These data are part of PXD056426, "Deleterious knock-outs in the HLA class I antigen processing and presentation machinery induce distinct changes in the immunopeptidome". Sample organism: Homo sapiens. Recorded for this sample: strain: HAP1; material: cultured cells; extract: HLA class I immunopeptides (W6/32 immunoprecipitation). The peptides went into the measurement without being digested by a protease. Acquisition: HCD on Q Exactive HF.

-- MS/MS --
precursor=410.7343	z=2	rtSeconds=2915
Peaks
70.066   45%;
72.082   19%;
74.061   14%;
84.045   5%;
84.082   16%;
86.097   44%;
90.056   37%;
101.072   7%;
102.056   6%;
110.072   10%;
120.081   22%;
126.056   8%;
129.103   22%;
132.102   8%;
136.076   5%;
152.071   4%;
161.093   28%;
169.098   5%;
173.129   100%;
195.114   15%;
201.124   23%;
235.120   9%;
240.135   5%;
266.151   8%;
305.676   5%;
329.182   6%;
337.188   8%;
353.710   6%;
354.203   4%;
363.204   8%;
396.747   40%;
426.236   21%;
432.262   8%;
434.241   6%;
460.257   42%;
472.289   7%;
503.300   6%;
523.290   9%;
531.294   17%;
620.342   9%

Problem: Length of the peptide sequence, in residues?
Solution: Residue count: 9.

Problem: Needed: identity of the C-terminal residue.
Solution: A, that is, alanine.

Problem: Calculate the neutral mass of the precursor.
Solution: 819.454 Da, the result of (m/z minus 1.00728) times 2.

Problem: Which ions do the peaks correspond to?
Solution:
* 90.056 = y(1)+ +A
* 161.093 = y(2)+ +A
* 329.182 = y(4)+ +PA
* 426.236 = y(5)+ +P
* 523.290 = y(6)+ +P
* 620.342 = y(7)+ +P
* 201.124 = b(2)+ +TV
* 74.061 = a(1)+
* 173.129 = a(2)+
* 169.098 = PA internal
* 195.114 = PP internal
* 240.135 = PAA internal
* 266.151 = PPA internal
* 337.188 = PPAA internal
* 363.204 = PPPA internal
* 434.241 = PPPAA internal
* 460.257 = PPPPA internal
* 531.294 = PPPPAA internal
* 70.066 = Imm-P
* 72.082 = Imm-V

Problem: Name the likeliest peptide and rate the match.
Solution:
1. TVPPPPAAA, 99%

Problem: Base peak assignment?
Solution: That peak, m/z 173.129, is a(2)+: the first 2 residues (TV), charge 1+, minus CO.

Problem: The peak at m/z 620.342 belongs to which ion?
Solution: What appears at m/z 620.342 is y(7)+, namely the last 7 residues (PPPPAAA), charge 1+.